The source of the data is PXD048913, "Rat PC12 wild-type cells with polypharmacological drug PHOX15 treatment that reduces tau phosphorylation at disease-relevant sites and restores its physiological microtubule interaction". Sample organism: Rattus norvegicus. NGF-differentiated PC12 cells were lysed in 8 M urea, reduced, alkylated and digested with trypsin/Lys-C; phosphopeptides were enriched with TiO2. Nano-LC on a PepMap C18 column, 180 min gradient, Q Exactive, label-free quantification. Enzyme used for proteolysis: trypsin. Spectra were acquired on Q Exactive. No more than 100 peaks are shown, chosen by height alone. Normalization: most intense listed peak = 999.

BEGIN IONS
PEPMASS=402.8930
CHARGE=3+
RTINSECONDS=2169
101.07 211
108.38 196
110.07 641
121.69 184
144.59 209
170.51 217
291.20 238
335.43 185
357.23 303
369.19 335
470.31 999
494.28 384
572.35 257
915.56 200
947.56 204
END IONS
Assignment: RSLHQDPVVR
Match probability: 90%
Modified residues: none
Molecular formula: C51H87N19O15
Monoisotopic mass: 1205.6629 Da
Explained intensity: 60%
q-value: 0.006
Taxon: Rattus norvegicus
Observed mass: 1205.657 Da
Matched peaks: 470.31 y4; 357.23 b3 +RSL; 494.28 b4 +H; 369.19 b6^2 +QD; 101.07 Imm-Q; 110.07 Imm-H